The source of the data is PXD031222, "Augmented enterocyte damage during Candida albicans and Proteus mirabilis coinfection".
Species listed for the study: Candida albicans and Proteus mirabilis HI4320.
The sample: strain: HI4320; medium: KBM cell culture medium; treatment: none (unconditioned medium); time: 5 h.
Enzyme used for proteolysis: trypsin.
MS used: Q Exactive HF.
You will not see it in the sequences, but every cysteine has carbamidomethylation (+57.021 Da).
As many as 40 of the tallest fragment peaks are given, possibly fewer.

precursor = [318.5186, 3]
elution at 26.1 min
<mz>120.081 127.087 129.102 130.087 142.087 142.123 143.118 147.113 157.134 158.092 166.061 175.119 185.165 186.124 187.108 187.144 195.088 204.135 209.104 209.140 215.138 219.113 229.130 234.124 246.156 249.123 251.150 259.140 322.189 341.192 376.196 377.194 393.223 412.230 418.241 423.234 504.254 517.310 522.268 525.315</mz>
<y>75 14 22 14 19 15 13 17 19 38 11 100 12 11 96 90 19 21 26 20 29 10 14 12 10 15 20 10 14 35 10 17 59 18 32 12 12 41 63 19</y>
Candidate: TIDVLAHGK
ID confidence: 99%
PTMs: none
Monoisotopic mass: 952.5342 Da
Precursor mass error: -0.2 ppm
Protein's organism: Proteus mirabilis
Neutral mass: 952.534 Da
Residues the ladder does not order: T1-I2, D3-V4
Peak identities: {"y1-H2O+": 129.102, "y1-NH3+": 130.087, "y1+": 147.113, "y2-H2O+": 186.124, "y2-NH3+": 187.108, "a2+": 187.144, "y2+": 204.135, "b2+": 215.138, "internal LAH": 322.189, "y3+": 341.192, "y4+": 412.230, "y8-NH3++": 418.241, "y5+": 525.315}